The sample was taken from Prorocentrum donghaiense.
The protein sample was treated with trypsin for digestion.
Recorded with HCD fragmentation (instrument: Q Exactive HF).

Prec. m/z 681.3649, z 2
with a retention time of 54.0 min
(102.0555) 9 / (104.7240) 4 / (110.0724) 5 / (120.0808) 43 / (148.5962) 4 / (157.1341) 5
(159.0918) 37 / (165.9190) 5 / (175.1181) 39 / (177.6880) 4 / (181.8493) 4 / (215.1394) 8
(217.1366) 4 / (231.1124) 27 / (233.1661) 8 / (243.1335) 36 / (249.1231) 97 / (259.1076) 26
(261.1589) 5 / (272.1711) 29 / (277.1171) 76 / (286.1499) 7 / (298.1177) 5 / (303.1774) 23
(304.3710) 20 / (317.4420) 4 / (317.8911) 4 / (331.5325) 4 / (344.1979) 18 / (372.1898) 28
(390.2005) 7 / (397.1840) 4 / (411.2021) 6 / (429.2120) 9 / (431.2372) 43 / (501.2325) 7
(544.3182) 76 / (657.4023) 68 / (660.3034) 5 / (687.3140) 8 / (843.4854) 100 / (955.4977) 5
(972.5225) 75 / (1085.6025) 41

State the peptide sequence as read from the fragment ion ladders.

A precursor at m/z 681.3649 with charge 2+ means a neutral mass of 1360.715 Da.

With water plus a proton (19.018) as the starting point, the y ladder from the C-terminus reads:
y1 175.1181: +156.1003 = R
y2 303.1774: +128.0593 = Q
y3 431.2372: +128.0598 = Q
y4 544.3182: +113.0810 = L/I
y5 657.4023: +113.0841 = L/I
y6 843.4854: +186.0831 = W
y7 972.5225: +129.0371 = E
y8 1085.6025: +113.0800 = L/I
Whole peptide (MH+) minus the last y ion: 276.12 = a gap that could be E + F

Take a proton (1.007) as the start and read the b series from the N-terminus:
b2 277.1171: +276.1098 = a gap that could be E + F
b3 390.2005: +113.0834 = L/I

Reading, N- to C-terminus: <276.1098>LEWLLQQR (unresolved stretches are given as masses). I and L are not distinguished.

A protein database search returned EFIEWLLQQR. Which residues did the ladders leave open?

EF weighs 276.111, for the gap of 276.1098.
Its calculated mass is 1360.714 Da, and the precursor gives 1360.715.

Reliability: almost certain
Peak assignments:
mz,ion
102.0555,a1
120.0808,imm(F)
159.0918,imm(W)
175.1181,y1
215.1394,int IE-CO
233.1661,int FI-CO
243.1335,int IE
249.1231,a2
259.1076,b2-H2O
261.1589,int FI
277.1171,b2
286.1499,y2-NH3
303.1774,y2
372.1898,b3-H2O
390.2005,b3
411.2021,int IEW-H2O
429.2120,int IEW
431.2372,y3
501.2325,b4-H2O
544.3182,y4
657.4023,y5
687.3140,b5-H2O
843.4854,y6
955.4977,y7-NH3
972.5225,y7
1085.6025,y8